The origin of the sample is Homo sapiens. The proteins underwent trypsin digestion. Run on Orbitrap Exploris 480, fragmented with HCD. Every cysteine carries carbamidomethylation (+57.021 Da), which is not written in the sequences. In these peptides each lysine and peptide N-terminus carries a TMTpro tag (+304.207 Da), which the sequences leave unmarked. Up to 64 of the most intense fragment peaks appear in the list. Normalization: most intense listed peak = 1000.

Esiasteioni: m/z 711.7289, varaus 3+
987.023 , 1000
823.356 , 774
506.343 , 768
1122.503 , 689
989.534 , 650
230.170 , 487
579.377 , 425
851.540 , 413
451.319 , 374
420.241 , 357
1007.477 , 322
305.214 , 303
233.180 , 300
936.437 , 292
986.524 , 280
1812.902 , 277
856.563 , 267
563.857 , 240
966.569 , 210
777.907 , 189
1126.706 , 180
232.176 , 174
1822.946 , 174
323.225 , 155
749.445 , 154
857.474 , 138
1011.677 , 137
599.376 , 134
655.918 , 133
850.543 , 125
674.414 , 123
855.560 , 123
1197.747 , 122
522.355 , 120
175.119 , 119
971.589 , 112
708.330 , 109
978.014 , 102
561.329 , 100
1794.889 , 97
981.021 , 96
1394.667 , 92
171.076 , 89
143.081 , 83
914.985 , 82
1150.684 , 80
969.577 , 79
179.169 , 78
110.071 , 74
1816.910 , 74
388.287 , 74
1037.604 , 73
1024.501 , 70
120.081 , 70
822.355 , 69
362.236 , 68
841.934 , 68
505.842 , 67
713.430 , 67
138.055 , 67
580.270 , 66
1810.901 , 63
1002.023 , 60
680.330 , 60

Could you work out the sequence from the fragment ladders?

Neutral mass 2132.165 Da (precursor m/z 711.7289, 3+).

y ladder from the C-terminus, baseline water + proton = 19.018:
y1 451.319: +432.301 = K(+304.21)
y2 522.355: +71.036 = A
y3 579.377: +57.022 = G
y4 1011.677: +432.300 = K(+304.21)
y5 1126.706: +115.029 = possibly D
y6 1197.747: +71.041 = A
From the end of the y ladder to the whole peptide (MH+): 935.43 = a gap (residues unknown)

b series, N-terminal end first, starting from the mass of a proton (1.007):
b1 420.241: +419.234 = D with the terminal +304.21
b2 580.270: +160.029 = C(+57.02)
b3 708.330: +128.060 = Q
b4 823.356: +115.026 = D
b5 936.437: +113.081 = L/I
b6 1007.477: +71.040 = A
b7 1122.503: +115.026 = possibly D

Partial sequence: DCQDLA(115.026 Da)KGAK. Each L may be isoleucine.

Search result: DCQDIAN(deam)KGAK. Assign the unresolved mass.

N(deam) weighs 115.027, for the gap of 115.026.
Peptide mass: 2132.172 Da (calculated).

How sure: 0.99
Marked peaks: 305.21 [intact tag]; 420.24 [b1]; 451.32 [y1]; 506.34 [y4++]; 522.36 [y2]; 563.86 [y5++]; 579.38 [y3]; 580.27 [b2]; 599.38 [y6++]; 655.92 [y7++]; 680.33 [a3]; 708.33 [b3]; 713.43 [y8++]; 777.91 [b8++]; 823.36 [b4]; 841.93 [b10++]; 857.47 [y10++]; 936.44 [b5]; 1007.48 [b6]; 1011.68 [y4]; 1122.50 [b7]; 1126.71 [y5]; 1197.75 [y6]